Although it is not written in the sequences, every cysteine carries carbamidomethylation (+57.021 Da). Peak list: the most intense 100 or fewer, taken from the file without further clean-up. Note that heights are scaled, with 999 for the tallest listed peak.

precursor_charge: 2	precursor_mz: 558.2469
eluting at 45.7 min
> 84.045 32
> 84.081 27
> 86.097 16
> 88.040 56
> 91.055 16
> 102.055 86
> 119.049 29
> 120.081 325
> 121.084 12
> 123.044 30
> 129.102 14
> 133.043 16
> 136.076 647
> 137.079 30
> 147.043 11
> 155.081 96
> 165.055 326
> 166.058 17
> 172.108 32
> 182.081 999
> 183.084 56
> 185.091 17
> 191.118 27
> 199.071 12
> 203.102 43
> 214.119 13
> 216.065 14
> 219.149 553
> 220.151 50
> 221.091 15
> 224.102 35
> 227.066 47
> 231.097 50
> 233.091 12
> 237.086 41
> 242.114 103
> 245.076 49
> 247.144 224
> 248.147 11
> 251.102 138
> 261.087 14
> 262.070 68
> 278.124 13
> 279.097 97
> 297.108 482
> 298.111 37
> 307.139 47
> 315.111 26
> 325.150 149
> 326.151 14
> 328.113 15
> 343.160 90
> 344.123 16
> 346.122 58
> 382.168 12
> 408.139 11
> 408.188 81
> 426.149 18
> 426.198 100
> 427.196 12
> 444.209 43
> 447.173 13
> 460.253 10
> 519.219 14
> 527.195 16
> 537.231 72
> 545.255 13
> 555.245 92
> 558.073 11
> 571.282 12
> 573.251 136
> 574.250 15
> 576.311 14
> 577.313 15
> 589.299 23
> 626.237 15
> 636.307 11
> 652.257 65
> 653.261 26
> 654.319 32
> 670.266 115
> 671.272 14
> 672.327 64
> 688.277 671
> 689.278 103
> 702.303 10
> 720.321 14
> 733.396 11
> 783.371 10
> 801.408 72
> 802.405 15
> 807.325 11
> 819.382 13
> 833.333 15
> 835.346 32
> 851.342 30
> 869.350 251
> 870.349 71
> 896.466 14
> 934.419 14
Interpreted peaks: 84.045 is Imm-E-H2O, 88.040 is Imm-D, 102.055 is Imm-E, 120.081 is Imm-F, 121.084 is Imm-F isotope, 136.076 is Imm-Y, 137.079 is Imm-Y isotope, 155.081 is int. PG, 182.081 is y1, 183.084 is y1 isotope, 185.091 is int. TT-H2O, 203.102 is int. TT, 219.149 is a2, 220.151 is a2 isotope, 224.102 is int. PGS-H2O, 227.066 is int. ED-H2O, 231.097 is int. TE, 242.114 is int. PGS, 245.076 is int. ED, 247.144 is b2, 248.147 is b2 isotope, 279.097 is y2-H2O, 297.108 is y2, 298.111 is y2 isotope, 328.113 is int. TED-H2O, 343.160 is int. PGST, 346.122 is int. TED, 408.139 is y3-H2O, 426.149 is y3, 444.209 is int. PGSTT, 447.173 is int. TTED, 527.195 is y4, 571.282 is b6-H2O, 573.251 is int. PGSTTE, 574.250 is int. PGSTTE isotope, 589.299 is b6, 672.327 is b7-H2O, 819.382 is b8, 851.342 is y8-H2O, 869.350 is y8, 870.349 is y8 isotope, 934.419 is b9
Match: VFPGSTTEDY, probability 0.99
Calculated monoisotopic mass: 1114.4819 Da; Explained intensity: 64%; Cleavages seen: 5 of 9; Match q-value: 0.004; Source protein: Transcription intermediary factor 1-beta (TRIM28, Q13263); Termini: one end was not made by the enzyme; Order not fixed by the main ion series: V1-F2, P3-T6

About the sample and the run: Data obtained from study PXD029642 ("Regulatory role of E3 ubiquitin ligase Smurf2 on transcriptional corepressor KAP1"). The sample under study is from Homo sapiens. The sample: strain: HEK293T; material: cells; genotype: FLAG-KAP1 overexpression. Peptides were generated by digestion with trypsin. Acquisition: HCD on Q Exactive.